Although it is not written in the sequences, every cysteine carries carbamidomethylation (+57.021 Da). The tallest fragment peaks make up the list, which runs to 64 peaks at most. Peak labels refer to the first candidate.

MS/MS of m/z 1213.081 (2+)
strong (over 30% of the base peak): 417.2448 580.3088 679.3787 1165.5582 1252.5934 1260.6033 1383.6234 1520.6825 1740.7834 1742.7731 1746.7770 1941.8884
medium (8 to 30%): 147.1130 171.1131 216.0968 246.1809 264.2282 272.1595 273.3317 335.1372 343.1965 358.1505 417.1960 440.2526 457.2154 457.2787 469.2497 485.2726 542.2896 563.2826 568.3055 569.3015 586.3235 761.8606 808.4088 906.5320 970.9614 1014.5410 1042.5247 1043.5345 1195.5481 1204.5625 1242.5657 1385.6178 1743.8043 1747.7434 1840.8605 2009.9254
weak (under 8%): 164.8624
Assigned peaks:
y15	1740.7834
y4	417.2448
y11	1252.5934
y10	1165.5582
y5	580.3088
y12	1383.6234
b16	1746.7770
y6	679.3787
y13	1520.6825
b12	1260.6033
b10 iso1	1043.5345
y2	246.1809
b5	485.2726
b10	1042.5247
y17 2+	970.9614
a10	1014.5410
b6	586.3235
GYH internal	358.1505
y5-NH3	563.2826
prec-NH3 2+	1204.5625
b6-NH3	569.3015
b6-H2O	568.3055
y3-NH3	343.1965
y7	808.4088
a5	457.2787
YGN internal	335.1372
b2	171.1131
b3	272.1595
y1	147.1130
TN internal	216.0968
Suggested sequence: GLTNVTVGYHMSPEMEVYGNVK
Estimated confidence: 0.99
Modifications: none
Formula: C106H165N27O34S2
Intensity explained: 74%
Cleavages seen: 15 of 21
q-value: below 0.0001
Source protein: Major outer membrane protein (Bd0427, Q6MQN4)
Residues the ladder does not order: G1-L2, N4-V5, G8-Y9, P13-M15, G19-N20

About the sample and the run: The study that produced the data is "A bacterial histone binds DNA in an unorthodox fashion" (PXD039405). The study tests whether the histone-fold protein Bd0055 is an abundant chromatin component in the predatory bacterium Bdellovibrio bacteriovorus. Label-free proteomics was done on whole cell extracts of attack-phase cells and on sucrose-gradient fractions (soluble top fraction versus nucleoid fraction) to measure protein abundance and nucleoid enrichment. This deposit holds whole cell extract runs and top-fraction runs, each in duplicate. Sample conditions: organism: Bdellovibrio bacteriovorus; material: cells; extract: whole cell extract; method: Q Exactive, HCD, 120 min gradient. The sample was digested using trypsin. Fragmented by HCD.